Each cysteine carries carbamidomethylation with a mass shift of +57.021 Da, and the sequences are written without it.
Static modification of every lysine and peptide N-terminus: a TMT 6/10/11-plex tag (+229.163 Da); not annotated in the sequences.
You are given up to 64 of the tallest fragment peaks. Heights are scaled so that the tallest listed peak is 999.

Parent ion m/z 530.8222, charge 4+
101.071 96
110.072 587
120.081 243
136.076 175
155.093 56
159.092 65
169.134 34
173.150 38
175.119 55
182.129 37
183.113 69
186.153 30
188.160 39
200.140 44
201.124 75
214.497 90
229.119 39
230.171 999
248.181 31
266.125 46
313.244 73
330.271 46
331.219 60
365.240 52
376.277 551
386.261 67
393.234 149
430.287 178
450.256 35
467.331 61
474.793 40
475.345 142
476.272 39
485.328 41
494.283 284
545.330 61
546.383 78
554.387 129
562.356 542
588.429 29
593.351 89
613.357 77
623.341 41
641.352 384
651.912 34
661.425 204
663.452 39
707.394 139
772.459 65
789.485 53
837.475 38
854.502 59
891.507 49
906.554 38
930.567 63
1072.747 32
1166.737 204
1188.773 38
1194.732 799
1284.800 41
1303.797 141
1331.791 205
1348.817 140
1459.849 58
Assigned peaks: Imm-Q 101.07, Imm-H 110.07, Imm-F 120.08, Imm-Y 136.08, Imm-W 159.09, whole tag 230.17, internal-HQ 266.13, y3(2+) 331.22, a1 365.24, y1 376.28, b1 393.23, b2-H2O 476.27, b2 494.28, y2-NH3 545.33, internal-PVK 554.39, y2 562.36, a3 613.36, b3-H2O 623.34, b3 641.35, y3 661.43, y4-NH3 772.46, y4 789.49, b5 837.48, a6 1166.74, b6 1194.73, a7 1303.80, b7 1331.79, b8 1459.85
Candidate: YTFPVKHQVWK - 99%
Modified residues: only the fixed ones; Intensity explained: 74%; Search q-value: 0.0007; Protein match: Nucleosome-remodeling factor subunit BPTF (BPTF, Q12830); Residues: 1010-1020; Taxon: Homo sapiens; Stretches of unproven order: P4-V5

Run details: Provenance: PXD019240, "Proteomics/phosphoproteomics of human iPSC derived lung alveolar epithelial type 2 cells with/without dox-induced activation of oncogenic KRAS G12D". Taxon: Homo sapiens. Sample details: strain: iPSC line with NKX2-1 GFP and SFTPC tdTomato reporters; material: iPSC-derived alveolar epithelial type 2 cells; genotype: doxycycline-inducible KRAS G12D in AAVS1; extract: whole proteome; tmt mix: doxycycline vs vehicle. The digesting enzyme was trypsin. Note that the instrument was Q Exactive HF-X. These are deconvoluted peaks, so an ion of higher charge, the precursor included, can appear at its 1+ m/z.